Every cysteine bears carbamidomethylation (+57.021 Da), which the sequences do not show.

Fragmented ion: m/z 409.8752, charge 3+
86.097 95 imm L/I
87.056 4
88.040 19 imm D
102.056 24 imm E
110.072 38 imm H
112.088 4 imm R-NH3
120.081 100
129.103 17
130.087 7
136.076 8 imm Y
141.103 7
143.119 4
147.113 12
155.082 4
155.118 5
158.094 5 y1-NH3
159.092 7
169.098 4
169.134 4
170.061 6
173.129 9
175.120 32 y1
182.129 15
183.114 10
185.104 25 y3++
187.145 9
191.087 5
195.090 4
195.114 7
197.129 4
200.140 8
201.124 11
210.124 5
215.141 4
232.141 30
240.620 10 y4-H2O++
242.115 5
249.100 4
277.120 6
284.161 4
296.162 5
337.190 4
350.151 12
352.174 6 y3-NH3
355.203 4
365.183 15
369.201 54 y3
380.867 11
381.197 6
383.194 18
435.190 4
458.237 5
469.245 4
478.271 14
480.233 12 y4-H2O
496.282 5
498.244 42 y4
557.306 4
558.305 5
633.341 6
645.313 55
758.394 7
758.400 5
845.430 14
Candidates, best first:
1. IPADGLYEGHR | probable
Mods: none | Formula: C54H82N16O17 | Monoisotopic mass: 1226.6044 Da | Backbone bonds with an ion: 3 of 10 | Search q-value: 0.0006 | Species: Streptomyces rimosus | Residues whose order the peaks leave open: I1-Y7, G9-H10

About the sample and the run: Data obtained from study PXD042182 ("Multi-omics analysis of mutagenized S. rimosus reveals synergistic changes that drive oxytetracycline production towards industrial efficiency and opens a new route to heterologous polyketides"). Taxon: Streptomyces rimosus subsp. rimosus. Proteolytic enzyme: trypsin. Data were collected on Q Exactive HF. Note that fragments of known charge are reported as if singly charged.